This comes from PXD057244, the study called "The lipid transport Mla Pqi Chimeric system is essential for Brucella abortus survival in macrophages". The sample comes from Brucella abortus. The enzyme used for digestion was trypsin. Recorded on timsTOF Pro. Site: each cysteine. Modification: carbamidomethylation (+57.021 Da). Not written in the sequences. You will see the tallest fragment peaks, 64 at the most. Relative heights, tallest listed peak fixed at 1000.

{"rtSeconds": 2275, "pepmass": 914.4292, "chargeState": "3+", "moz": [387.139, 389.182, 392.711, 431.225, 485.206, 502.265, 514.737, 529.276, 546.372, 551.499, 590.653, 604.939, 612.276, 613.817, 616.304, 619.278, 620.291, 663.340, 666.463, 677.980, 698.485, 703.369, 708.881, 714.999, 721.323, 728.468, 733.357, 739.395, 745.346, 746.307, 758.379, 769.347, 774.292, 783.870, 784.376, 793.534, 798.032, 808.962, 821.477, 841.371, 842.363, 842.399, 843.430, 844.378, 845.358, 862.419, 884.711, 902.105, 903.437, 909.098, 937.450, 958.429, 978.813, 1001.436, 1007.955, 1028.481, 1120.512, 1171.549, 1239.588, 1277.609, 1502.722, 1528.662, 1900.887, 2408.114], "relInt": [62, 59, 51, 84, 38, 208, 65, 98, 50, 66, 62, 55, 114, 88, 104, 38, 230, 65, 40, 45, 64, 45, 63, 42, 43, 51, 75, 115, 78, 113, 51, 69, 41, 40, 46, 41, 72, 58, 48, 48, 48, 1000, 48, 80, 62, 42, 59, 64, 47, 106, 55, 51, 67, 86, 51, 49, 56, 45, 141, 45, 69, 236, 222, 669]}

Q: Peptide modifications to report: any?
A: The answer is no.

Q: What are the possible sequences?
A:
* GYLPAPQQSLASSSDPNWPESPEQR (prob. 0.99)

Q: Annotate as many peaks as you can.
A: b(4)+ = 431.23 | b(5)+ = 502.27 | y(8)++ = 514.74 | y(4)+ = 529.28 | y(5)+ = 616.30 | y(10)++ = 620.29 | y(12)++ = 721.32 | y(6)+ = 745.35 | y(7)+ = 842.40 | y(18)++ = 1007.96 | y(8)+ = 1028.48 | y(20)++ = 1120.51 | y(10)+ = 1239.59 | b(15)+ = 1502.72 | y(13)+ = 1528.66 | y(22)+ = 2408.11

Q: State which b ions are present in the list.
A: b4, b5 and b15.

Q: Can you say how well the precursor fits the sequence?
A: Computed m/z 914.4316, giving -2.6 ppm error.

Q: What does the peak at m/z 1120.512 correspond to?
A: What appears at m/z 1120.512 is y(20)++, namely the last 20 residues (PQQSLASSSDPNWPESPEQR), charge 2+.